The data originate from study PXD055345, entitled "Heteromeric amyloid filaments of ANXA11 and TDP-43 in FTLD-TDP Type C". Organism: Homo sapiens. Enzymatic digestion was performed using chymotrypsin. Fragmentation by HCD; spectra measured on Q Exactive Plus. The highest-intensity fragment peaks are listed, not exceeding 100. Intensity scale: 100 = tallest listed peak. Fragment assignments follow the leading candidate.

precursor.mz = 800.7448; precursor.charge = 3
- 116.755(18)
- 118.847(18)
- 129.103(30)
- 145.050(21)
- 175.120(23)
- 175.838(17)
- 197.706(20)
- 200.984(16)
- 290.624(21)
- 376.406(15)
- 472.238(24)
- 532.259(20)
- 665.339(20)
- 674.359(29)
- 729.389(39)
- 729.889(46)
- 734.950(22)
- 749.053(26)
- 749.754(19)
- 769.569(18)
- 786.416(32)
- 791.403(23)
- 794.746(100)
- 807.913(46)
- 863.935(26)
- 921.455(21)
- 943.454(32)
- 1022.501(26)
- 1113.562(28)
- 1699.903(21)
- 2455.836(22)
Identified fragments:
y1+: 175.12
y8++: 472.24
b13++: 665.34
y5+: 674.36
b14++: 729.39
b14++ isotope: 729.89
b7+: 786.42
precursor-H2O+++: 794.75
y15++: 807.91
b17++: 863.94
b18++: 921.46
y8+: 943.45
y19++: 1022.50
b21++: 1113.56
Top candidate: SIRKEGDGEAKSAKPGDDVRER
P(correct): 90%
Mods: none
Error: -1.1 ppm
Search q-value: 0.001
Protein match: Succinyl-CoA:3-ketoacid coenzyme A transferase 1, mitochondrial (OXCT1, P55809)
Location: 283-304
Organism: Homo sapiens